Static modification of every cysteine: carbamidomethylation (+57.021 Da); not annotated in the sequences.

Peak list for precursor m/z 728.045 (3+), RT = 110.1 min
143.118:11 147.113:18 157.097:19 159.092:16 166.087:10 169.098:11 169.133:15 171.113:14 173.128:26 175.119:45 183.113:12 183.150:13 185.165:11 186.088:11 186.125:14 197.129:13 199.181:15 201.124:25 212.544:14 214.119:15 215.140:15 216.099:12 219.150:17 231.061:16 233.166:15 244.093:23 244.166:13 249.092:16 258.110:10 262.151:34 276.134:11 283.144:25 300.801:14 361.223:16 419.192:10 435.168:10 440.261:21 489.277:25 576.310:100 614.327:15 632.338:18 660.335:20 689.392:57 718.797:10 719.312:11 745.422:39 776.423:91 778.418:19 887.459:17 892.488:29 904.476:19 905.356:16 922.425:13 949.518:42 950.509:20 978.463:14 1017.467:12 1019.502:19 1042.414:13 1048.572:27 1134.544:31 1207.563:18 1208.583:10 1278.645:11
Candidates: {"KVFQEIFGVDDQSLSQVSR": 0.99}
Formula: C96H152N26O32
Theoretical neutral mass: 2181.1066 Da
Intensity explained: 60%
Backbone bonds with an ion: 14 of 18
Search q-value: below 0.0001
Neutral mass: 2181.113 Da
Fragment matches:
143.118 11 ?
147.113 18 ?
157.097 19 int. GV
159.092 16 ?
166.087 10 ?
169.098 11 ?
169.133 15 ?
171.113 14 ?
173.128 26 int. SL-CO
175.119 45 y1
183.113 12 int. SL-H2O
183.150 13 ?
185.165 11 ?
186.088 11 ?
186.125 14 ?
197.129 13 ?
199.181 15 ?
201.124 25 int. SL
212.544 14 ?
214.119 15 ?
215.140 15 ?
216.099 12 int. QS
219.150 17 ?
231.061 16 int. DD
233.166 15 ?
244.093 23 int. DQ
244.166 13 ?
249.092 16 ?
258.110 10 int. QE
262.151 34 y2
276.134 11 int. FQ
283.144 25 ?
300.801 14 ?
361.223 16 y3
419.192 10 int. FGVD
435.168 10 ?
440.261 21 ?
489.277 25 y4
576.310 100 y5
614.327 15 b5-H2O
632.338 18 b5
660.335 20 ?
689.392 57 y6
718.797 10 ?
719.312 11 ?
745.422 39 b6
776.423 91 y7
778.418 19 ?
887.459 17 y8-NH3
892.488 29 b7
904.476 19 y8
905.356 16 ?
922.425 13 ?
949.518 42 b8
950.509 20 ?
978.463 14 ?
1017.467 12 ?
1019.502 19 y9
1042.414 13 ?
1048.572 27 b9
1134.544 31 y10
1207.563 18 ?
1208.583 10 ?
1278.645 11 b11

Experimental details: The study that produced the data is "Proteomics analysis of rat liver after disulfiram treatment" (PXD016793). The sample was sourced from Rattus norvegicus. The sample: strain: Sprague-Dawley; material: liver; treatment: none (standard diet alone); dose: 0 mg/kg body weight; medium: standard diet; time: 12 weeks. Digestion: trypsin. The measurements used Q Exactive as the mass spectrometer and HCD for fragmentation.